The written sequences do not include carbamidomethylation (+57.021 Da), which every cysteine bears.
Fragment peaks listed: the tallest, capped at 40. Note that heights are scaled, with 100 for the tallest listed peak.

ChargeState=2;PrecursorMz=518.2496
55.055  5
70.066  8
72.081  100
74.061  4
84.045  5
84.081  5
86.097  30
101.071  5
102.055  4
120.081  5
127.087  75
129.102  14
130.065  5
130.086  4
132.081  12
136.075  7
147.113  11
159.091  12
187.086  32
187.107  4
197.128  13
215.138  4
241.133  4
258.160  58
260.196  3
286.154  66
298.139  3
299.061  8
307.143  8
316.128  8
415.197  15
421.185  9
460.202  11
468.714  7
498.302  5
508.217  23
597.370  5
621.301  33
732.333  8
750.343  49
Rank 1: VWELSNCK
How sure: 99%
Modified residues: only the fixed ones | Calculated monoisotopic mass: 1034.4855 Da | Mass error: -0.8 ppm | Share of listed intensity explained: 70% | Backbone bonds with an ion: 7 of 7 | Protein match: Guanine nucleotide-binding protein subunit beta-like protein (CNAG_05465, J9W3X8) | Protein positions: 176-183 | Observed mass: 1034.485 Da
Marked peaks:
Imm-V: 72.08
Imm-E-H2O: 84.05
Imm-K-NH3: 84.08
Imm-L/I: 86.10
Imm-E: 102.06
y_1-H2O: 129.10
y_1-NH3: 130.09
y_1: 147.11
Imm-W: 159.09
a_2: 258.16
b_2: 286.15
y_2: 307.14
int. WE: 316.13
b_3: 415.20
y_3: 421.19
y_7-NH3²⁺: 460.20
y_7²⁺: 468.71
y_4: 508.22
y_5: 621.30
y_6-H2O: 732.33
y_6: 750.34

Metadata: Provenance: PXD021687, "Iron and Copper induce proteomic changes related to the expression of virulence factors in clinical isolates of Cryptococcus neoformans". The sample originates from Cryptococcus neoformans VNI. Conditions of this sample: strain: clinical isolate 2807 (VNI); material: cytoplasmic protein extract of yeast cells; medium: minimal medium. The proteins had been digested by trypsin. Data acquired on Q Exactive HF.